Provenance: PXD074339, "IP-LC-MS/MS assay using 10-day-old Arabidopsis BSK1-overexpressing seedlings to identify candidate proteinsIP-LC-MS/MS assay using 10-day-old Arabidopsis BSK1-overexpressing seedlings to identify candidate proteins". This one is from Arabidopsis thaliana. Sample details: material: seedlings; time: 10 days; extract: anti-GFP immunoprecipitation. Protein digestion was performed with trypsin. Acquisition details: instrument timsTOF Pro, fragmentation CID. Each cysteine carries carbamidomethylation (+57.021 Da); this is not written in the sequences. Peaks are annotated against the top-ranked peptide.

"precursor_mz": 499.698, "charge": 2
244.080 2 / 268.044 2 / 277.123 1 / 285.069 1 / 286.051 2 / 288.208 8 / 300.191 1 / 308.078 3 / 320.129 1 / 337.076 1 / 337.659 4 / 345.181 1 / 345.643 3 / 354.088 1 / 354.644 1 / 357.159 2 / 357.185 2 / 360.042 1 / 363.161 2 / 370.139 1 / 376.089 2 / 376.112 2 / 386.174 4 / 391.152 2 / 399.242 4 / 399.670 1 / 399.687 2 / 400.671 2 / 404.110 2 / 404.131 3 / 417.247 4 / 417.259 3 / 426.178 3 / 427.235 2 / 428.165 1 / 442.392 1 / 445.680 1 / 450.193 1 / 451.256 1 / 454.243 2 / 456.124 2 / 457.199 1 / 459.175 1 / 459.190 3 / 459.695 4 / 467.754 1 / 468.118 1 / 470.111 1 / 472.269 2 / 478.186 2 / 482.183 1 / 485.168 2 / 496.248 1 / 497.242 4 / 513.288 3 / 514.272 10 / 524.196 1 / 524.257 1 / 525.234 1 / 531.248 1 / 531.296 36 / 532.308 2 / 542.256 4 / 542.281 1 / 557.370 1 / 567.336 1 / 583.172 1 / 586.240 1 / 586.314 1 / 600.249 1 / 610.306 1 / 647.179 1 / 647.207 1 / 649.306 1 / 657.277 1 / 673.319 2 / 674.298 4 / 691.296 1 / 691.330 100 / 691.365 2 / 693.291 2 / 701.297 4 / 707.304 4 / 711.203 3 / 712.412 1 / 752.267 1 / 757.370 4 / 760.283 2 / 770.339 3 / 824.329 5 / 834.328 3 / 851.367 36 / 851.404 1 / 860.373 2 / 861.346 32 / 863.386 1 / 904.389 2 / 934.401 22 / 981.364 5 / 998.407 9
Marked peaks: {"y2": 288.208, "y3": 417.247, "y4": 531.296, "y5": 691.330, "y6": 851.367, "y6++": 426.178, "b2": 308.078, "b3": 468.118, "b5": 711.203, "y3-H2O": 399.242, "y4-H2O": 513.288, "y4-NH3": 514.272, "y5-H2O": 673.319, "y5-NH3": 674.298, "y5-NH3++": 337.659, "y6-NH3": 834.328, "b2-CH4SO": 244.080, "b3-CH4SO": 404.110, "b6-CH4SO": 760.283, "precursor": 998.407, "NEL internal": 357.185, "CNE internal": 404.131}
Candidates, best first: {"M(ox)CCNELR": "confident, 99%"}
Formula: C36H63N13O14S3
Monoisotopic mass: 997.3780 Da
Matched intensity: 56%
Backbone bonds with an ion: 5 of 6
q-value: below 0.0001
From protein: 2S seed storage protein 5 (SESA5, Q9FH31)
Position in protein: 101-107
Taxon: Arabidopsis thaliana
Observed mass: 997.381 Da
Residues the ladder does not order: L6-R7